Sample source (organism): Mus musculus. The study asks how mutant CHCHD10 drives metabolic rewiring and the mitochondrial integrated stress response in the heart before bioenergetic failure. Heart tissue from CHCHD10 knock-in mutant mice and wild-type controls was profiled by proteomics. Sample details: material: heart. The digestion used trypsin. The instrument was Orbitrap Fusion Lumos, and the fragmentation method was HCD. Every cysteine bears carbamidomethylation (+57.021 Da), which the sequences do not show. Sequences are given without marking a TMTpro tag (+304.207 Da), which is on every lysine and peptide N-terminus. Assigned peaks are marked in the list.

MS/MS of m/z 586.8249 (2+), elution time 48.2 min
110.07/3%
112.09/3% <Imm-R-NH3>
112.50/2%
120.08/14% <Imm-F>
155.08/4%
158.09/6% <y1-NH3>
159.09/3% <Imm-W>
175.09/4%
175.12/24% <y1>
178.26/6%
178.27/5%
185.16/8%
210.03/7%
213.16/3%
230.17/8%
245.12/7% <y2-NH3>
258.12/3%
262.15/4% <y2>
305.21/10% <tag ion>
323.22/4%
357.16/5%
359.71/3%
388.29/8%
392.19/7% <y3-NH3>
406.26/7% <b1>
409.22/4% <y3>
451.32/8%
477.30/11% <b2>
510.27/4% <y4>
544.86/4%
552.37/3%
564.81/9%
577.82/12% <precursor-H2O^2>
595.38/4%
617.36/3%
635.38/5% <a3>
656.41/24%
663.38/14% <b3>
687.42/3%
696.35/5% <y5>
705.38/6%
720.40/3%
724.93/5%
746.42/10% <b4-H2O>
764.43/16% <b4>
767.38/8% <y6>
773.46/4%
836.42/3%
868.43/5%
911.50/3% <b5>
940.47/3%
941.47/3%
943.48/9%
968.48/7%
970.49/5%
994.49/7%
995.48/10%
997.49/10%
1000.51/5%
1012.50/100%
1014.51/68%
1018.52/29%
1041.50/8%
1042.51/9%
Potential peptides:
  TAWTFSR | 0.99
Mods: only the fixed ones
Bond coverage: 6 of 6
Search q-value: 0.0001
Source protein: Lactoylglutathione lyase (Glo1, Q9CPU0)
Location: 89-95
Precursor neutral mass: 1171.635 Da